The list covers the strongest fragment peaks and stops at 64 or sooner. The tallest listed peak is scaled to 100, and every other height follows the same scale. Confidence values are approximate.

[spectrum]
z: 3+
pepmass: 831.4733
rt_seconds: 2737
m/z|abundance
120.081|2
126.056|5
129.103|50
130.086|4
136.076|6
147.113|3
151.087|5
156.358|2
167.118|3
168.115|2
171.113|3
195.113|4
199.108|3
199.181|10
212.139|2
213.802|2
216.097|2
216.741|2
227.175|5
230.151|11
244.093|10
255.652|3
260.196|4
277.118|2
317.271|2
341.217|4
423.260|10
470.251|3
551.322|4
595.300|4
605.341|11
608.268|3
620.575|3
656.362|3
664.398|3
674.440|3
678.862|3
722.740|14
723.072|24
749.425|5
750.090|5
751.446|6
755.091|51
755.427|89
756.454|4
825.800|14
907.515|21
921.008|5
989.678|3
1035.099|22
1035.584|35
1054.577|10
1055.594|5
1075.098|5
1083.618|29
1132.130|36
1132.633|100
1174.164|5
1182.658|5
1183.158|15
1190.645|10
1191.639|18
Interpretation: KTPPPRPPLPTQQFGVSLQYLK 0.99
Chemical formula: C117H186N30O30
Calculated monoisotopic mass: 2491.3951 Da
Mass error: +1.2 ppm
Intensity explained: 63%
Backbone bonds with an ion: 12 of 21
From protein: Rho GTPase-activating protein 8 (ARHGAP8, P85298)
Measured neutral mass: 2491.398 Da
Peak assignments: 147.113: y1 +K; 260.196: y2 +L; 423.260: y3 +Y; 551.322: y4 +Q; 664.398: y5 +L; 751.446: y6 +S; 907.515: y8 +GV; 1054.577: y9 +F; 1182.658: y10 +Q; 1035.099: y18 2+; 1083.618: y19 2+ +P; 722.740: y19 3+; 1132.130: y20 2+ +P; 755.091: y20 3+; 230.151: b2 +KT; 1035.584: b19 2+; 129.103: y1-H2O; 130.086: y1-NH3; 1075.098: y19-NH3 2+; 1174.164: y21-NH3 2+; 212.139: b2-H2O; 756.454: b7-H2O; 825.800: precursor-NH3 3+; 120.081: imm(F); 136.076: imm(Y); 723.072: y19 3+ iso1; 755.427: y20 3+ iso1

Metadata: The origin of the sample is Homo sapiens. The method of fragmentation was HCD.